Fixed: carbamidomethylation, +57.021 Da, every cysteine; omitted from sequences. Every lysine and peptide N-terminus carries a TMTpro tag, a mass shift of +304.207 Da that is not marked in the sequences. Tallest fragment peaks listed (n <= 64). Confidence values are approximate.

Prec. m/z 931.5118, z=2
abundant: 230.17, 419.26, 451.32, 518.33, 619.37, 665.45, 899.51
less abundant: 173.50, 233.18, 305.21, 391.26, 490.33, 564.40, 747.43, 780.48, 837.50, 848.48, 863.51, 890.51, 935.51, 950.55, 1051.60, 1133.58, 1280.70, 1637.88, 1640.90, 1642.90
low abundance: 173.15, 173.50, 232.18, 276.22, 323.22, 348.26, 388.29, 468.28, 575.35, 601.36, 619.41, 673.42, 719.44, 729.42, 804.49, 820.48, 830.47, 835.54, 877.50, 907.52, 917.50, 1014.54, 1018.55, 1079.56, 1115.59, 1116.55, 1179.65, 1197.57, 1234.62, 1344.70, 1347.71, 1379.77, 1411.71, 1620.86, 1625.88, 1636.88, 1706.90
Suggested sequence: NVTQTSM[Oxidation]DTLK (confidence 99%)
Modifications: oxidation on M7
Molecular formula: C66[13C]14H138N16[15N]4O27S
Monoisotopic mass: 1861.0112 Da
Explained intensity: 74%
Cleavages seen: 10 of 10
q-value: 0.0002
Stretches of unproven order: none
Peak identities:
899.51,precursor-CH4SO++
451.32,y1+
419.26,b1+
518.33,b2+
665.45,y3+
619.37,b3+
747.43,b4+
305.21,cleaved tag
490.33,a2+
564.40,y2+
848.48,b5+
1133.58,b8-CH4SO+
1051.60,y7-CH4SO+
950.55,y6-CH4SO+
391.26,a1+
1280.70,y9-CH4SO+
863.51,y5-CH4SO+
780.48,y4+
935.51,b6+
1234.62,b9-CH4SO+
719.44,a4+
917.50,b6-H2O+
1197.57,b8+
907.52,a6+
1115.59,y7+
601.36,b3-H2O+
1344.70,y9+
820.48,a5+
1379.77,y10-CH4SO+
1179.65,y8-CH4SO+
1014.54,y6+
1347.71,b10-CH4SO+
729.42,b4-H2O+
1018.55,b7-CH4SO+
1411.71,b10+
830.47,b5-H2O+

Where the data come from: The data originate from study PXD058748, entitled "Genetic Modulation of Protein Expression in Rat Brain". Sample: Rattus norvegicus. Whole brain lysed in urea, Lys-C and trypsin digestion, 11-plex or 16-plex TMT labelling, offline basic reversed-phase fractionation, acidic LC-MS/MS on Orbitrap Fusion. Experimental condition: material: whole brain. The enzyme used for digestion was trypsin. Tandem mass spectra were obtained on Orbitrap Fusion by means of HCD fragmentation.